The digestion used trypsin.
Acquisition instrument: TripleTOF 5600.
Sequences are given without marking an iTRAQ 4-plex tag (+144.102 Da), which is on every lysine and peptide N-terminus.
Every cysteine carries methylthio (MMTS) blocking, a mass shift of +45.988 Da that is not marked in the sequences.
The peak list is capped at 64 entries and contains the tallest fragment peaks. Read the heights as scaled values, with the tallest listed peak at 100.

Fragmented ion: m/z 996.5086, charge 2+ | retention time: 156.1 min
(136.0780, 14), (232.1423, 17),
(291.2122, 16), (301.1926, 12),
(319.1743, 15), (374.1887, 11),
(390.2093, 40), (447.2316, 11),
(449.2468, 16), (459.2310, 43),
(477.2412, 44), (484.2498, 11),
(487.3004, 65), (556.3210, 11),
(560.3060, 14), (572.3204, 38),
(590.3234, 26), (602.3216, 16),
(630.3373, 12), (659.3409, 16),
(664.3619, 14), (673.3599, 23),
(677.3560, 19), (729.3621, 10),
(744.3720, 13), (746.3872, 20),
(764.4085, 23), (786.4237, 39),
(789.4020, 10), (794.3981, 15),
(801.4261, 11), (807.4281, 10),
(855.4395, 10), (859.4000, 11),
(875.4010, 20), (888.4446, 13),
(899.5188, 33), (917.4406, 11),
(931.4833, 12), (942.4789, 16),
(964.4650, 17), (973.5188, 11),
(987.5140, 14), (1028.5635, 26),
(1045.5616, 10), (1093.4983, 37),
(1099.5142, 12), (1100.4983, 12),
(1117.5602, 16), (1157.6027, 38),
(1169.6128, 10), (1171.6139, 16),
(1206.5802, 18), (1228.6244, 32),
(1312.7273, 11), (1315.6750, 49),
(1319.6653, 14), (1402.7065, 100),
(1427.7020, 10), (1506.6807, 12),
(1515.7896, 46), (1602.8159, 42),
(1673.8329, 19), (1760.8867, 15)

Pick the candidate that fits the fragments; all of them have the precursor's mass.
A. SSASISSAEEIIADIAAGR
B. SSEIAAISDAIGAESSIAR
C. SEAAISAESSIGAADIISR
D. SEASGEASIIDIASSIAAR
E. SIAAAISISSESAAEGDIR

A fits best. b and y ions with a match: 21 for A, 3 for B, 2 for C, 2 for D and 3 for E.

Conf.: high
Annotated peaks:
232.1423,b1
319.1743,b2
390.2093,b3
449.2468,a4
459.2310,b4-H2O
477.2412,b4
487.3004,y5
572.3204,b5-H2O
590.3234,b5
602.3216,y6
659.3409,b6-H2O
673.3599,y7
677.3560,b6
746.3872,b7-H2O
899.5188,y9
964.4650,b9
987.5140,precursor-H2O++
1028.5635,y10
1093.4983,b10
1157.6027,y11
1206.5802,b11
1228.6244,y12
1315.6750,y13
1319.6653,b12
1402.7065,y14
1515.7896,y15
1602.8159,y16
1673.8329,y17
1760.8867,b17